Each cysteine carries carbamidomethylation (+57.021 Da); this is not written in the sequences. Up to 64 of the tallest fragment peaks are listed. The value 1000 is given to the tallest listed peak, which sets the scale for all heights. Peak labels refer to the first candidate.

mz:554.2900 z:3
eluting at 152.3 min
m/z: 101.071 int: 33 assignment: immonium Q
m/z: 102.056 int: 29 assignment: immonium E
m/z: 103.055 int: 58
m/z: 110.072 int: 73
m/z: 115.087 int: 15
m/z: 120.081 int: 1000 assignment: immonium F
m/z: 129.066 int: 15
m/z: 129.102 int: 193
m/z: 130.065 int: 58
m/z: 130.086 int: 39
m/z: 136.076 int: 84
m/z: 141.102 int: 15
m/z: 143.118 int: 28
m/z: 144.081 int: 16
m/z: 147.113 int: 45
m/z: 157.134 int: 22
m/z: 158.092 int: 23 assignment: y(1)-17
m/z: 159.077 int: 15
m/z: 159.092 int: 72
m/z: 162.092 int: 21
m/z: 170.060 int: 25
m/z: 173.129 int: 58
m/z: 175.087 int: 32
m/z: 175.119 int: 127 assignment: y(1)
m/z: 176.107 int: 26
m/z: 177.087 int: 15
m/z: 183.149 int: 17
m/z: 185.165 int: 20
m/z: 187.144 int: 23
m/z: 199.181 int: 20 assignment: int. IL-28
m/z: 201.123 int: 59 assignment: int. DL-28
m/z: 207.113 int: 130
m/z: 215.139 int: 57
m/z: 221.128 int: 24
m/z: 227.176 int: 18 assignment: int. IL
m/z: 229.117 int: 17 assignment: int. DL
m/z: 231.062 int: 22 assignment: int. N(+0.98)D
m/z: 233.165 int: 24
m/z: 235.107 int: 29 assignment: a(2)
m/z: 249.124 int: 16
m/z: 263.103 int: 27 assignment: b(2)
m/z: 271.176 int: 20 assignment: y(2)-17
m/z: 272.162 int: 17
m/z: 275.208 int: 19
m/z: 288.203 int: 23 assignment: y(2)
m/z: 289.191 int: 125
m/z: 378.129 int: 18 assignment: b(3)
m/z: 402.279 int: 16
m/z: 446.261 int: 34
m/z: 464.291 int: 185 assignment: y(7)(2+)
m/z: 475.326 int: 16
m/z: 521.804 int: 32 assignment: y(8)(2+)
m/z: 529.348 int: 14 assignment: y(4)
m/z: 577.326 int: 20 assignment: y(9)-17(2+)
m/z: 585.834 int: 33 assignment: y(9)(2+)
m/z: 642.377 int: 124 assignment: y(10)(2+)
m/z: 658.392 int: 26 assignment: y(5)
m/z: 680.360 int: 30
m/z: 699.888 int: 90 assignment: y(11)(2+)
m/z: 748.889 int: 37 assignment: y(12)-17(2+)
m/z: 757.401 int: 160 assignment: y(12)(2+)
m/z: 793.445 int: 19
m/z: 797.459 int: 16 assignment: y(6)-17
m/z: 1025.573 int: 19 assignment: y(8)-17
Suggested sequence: FN(+0.98)DLQDLREQILR
Posterior probability: 90%
Modifications: deamidation on N2
Calculated monoisotopic mass: 1659.8580 Da
Explained intensity: 60%
Precursor neutral mass: 1659.848 Da

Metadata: The sample derives from Homo sapiens. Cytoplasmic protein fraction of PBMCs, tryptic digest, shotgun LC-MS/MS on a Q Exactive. The fragmentation method was HCD.